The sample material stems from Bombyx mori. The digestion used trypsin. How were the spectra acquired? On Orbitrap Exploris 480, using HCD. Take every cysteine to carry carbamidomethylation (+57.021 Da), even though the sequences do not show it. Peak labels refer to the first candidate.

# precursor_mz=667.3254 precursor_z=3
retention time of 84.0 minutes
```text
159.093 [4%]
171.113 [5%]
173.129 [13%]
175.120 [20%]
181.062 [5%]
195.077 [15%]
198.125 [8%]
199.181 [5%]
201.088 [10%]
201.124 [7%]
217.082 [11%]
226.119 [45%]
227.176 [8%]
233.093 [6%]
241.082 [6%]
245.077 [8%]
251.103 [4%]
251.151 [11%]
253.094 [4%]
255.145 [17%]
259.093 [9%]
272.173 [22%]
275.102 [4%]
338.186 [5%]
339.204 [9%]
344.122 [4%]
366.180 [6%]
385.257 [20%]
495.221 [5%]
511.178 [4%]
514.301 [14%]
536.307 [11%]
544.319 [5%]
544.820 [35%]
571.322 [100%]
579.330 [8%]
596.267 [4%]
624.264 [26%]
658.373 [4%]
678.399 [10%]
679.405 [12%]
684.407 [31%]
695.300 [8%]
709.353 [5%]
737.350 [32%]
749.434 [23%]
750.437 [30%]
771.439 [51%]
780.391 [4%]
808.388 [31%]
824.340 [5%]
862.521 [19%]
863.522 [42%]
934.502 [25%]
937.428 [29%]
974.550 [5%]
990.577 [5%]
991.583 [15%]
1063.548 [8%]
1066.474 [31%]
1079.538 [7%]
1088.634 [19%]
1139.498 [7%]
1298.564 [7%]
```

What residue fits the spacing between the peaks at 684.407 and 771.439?
A difference of 87.032 is observed; it matches serine (S), residue mass 87.032.

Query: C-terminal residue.
Arginine, R.

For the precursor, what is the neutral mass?
Using (m/z − 1.00728) × 3, the mass is 1998.954 Da.

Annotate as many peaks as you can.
[(171.113, "internal LG"), (173.129, "internal SL-CO"), (175.120, "y1"), (201.088, "internal AE"), (201.124, "internal SL"), (233.093, "internal YS-H2O"), (241.082, "internal EE-H2O"), (251.103, "internal YS"), (251.151, "b2"), (253.094, "internal HD"), (255.145, "y2-NH3"), (259.093, "internal EE"), (272.173, "y2"), (338.186, "a3"), (366.180, "b3"), (385.257, "y3"), (495.221, "b4"), (511.178, "internal HDEE"), (514.301, "y4"), (571.322, "y5"), (596.267, "a5"), (624.264, "b5"), (684.407, "y6"), (709.353, "a6"), (737.350, "b6"), (771.439, "y7"), (780.391, "a7"), (808.388, "b7"), (934.502, "y8"), (937.428, "b8"), (1063.548, "y9"), (1066.474, "b9"), (1298.564, "b11-H2O")]

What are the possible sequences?
IHDEELAEEYSLGELPR
Match confidence: confident, 99%
Another precursor seems to contribute: DEPQLAVQLYR/2 at m/z 666.36, with b2 245.077, y4 579.330, y5 678.399, y6 749.434, y7 862.521, y8 990.577